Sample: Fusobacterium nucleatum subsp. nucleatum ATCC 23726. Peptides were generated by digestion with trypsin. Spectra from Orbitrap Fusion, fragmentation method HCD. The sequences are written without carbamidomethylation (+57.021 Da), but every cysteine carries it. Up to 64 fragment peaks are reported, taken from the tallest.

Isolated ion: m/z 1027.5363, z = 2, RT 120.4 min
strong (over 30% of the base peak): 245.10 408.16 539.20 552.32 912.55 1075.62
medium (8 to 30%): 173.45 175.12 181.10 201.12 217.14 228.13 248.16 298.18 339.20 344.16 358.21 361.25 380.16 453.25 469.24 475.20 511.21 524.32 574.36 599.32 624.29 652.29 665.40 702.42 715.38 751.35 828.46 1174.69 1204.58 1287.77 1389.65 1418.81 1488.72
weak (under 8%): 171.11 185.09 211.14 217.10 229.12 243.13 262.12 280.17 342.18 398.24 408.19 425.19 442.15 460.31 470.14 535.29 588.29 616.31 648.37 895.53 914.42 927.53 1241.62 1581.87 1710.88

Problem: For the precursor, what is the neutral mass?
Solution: 2053.058 Da. Working: subtract the proton mass 1.00728 from the m/z, then multiply by 2.

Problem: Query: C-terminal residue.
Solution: Lysine, i.e. K.

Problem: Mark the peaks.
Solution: 248.16: y(2) +TK, 361.25: y(3) +I, 460.31: y(4) +V, 574.36: y(5) +N, 702.42: y(6) +Q, 912.55: y(8) +PL, 1075.62: y(9) +Y, 1174.69: y(10) +V, 1287.77: y(11) +I, 1418.81: y(12) +M, 1581.87: y(13) +Y, 229.12: b(2) +DI, 895.53: y(8)-NH3, 201.12: a(2), 298.18: a(3), 339.20: PLQ internal, 342.18: QNV internal, 408.16: PM[Oxidation]Y internal, 408.19: YMI internal, 442.15: M[Oxidation]YM internal, 453.25: PLQN internal, 539.20: PM[Oxidation]YM internal, 552.32: PLQNV internal, 652.29: PM[Oxidation]YMI internal, 665.40: PLQNVI internal, 751.35: PM[Oxidation]YMIV internal

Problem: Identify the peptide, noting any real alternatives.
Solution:
- DIPM[Oxidation]YMIVYPLQNVITK, 98%

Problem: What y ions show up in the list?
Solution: y2, y3, y4, y5, y6, y8, y9, y10, y11, y12 and y13.

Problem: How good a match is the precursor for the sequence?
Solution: m/z (calc) = 1027.5387; error = -2.3 ppm.

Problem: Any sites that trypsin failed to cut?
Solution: No site was missed.